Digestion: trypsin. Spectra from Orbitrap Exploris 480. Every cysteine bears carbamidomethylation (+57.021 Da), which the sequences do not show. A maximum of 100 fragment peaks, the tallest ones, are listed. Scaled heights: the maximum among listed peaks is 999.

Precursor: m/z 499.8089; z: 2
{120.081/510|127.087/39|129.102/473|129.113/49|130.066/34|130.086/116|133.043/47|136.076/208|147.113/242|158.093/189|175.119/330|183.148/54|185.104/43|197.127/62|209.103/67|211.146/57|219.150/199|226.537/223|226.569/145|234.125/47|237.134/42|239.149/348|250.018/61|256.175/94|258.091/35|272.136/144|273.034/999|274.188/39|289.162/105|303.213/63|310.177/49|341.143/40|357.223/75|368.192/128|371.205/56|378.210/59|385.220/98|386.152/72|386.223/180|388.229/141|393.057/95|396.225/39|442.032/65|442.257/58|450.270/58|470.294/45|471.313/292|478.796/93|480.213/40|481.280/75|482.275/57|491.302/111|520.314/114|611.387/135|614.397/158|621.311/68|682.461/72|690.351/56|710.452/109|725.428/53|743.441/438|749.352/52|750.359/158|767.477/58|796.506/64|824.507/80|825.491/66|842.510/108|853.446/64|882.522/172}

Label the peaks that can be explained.
immonium R 129.113
y(1)-NH3 158.093
y(1) 175.119
b(2)-NH3 239.149
b(2) 256.175
y(3)-NH3 272.136
y(3) 289.162
a(3) 357.223
b(3)-NH3 368.192
y(4)-NH3 371.205
b(3) 385.220
y(4) 388.229
y(8)++ 450.270
b(4)-NH3 481.280
parent-NH3++ 491.302
b(5) 611.387
y(6) 614.397
a(6) 682.461
b(6) 710.452
y(7)-H2O 725.428
y(7) 743.441
b(7) 767.477
a(8) 796.506
b(8) 824.507
y(8)-NH3 882.522

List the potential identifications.
VREIIVGGR [0.99]